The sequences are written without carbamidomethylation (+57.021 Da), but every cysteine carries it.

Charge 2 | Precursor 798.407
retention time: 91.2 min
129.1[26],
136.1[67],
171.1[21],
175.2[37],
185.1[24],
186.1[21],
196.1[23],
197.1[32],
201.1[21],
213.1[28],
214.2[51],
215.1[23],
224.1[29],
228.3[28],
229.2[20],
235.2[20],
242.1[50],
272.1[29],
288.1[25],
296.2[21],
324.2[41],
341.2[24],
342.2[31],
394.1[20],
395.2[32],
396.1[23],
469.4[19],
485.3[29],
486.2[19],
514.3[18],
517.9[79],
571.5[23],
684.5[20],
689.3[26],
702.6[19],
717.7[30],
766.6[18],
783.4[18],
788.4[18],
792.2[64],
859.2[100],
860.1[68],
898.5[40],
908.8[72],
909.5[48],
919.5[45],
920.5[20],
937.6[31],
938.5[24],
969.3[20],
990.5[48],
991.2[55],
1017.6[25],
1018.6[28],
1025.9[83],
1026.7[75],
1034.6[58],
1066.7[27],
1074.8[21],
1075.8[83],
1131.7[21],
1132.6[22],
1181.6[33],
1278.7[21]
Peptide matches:
* WLDPDAPVDEGLLR, probability 90%
Modified residues: none
Explained intensity: 12%
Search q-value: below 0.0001
Measured neutral mass: 1594.799 Da
Order not shown by the fragments: W1-D3, P4-D5, P7-V8, D9-L12
Assignments:
y1 175.2
a2 272.1
y2 288.1
y9++ 485.3
y6 702.6
y7-H2O 783.4
y8 898.5
y9 969.3
y11 1181.6
y12-H2O 1278.7

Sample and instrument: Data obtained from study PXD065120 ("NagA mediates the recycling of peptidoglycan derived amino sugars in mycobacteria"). This sample is of Mycolicibacterium smegmatis origin. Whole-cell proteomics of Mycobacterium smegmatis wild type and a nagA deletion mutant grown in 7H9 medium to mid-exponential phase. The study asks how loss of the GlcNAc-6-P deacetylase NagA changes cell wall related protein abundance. The digesting enzyme was trypsin. Data acquired on Orbitrap Fusion. Fragment tolerance: 0.5 m/z.